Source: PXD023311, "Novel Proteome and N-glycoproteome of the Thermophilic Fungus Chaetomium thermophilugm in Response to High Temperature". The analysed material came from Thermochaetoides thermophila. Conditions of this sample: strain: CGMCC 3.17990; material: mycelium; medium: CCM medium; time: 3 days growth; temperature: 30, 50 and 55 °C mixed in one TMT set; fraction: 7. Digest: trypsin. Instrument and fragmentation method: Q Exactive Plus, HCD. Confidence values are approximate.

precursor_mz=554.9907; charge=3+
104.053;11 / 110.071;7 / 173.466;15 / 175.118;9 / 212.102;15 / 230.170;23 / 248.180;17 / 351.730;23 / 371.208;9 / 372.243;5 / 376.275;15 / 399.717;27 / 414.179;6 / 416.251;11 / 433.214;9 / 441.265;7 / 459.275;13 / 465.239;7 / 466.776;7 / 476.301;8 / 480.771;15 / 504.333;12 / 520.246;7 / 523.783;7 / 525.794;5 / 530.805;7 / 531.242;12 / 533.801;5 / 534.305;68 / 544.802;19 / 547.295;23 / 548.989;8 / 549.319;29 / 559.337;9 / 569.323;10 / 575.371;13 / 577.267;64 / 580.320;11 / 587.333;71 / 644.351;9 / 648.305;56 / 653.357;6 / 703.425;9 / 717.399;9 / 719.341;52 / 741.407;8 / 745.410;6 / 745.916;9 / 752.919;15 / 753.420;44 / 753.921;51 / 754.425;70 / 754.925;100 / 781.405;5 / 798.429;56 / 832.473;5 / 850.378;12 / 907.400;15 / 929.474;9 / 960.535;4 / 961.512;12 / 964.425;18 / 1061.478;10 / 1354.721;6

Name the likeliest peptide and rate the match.
#1 [TMT6plex]-K[TMT6plex]DEEQAQK[TMT6plex]: almost certain

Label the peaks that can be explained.
m/z 230.17: tag ion
m/z 351.73: b2^2
m/z 376.28: y1
m/z 416.25: b3^2
m/z 480.77: b4^2
m/z 504.33: y2
m/z 544.80: b5^2
m/z 548.99: parent-H2O^3
m/z 549.32: parent-NH3^3
m/z 575.37: y3
m/z 580.32: b6^2
m/z 644.35: b7^2
m/z 703.43: y4
m/z 832.47: y5
m/z 960.54: b4
m/z 961.51: y6

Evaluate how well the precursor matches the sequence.
Since the calculated m/z is 554.9925, the error works out to -3.3 ppm.

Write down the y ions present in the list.
y1, y2, y3, y4, y5 and y6.

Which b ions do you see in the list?
b2, b3, b4, b5, b6 and b7.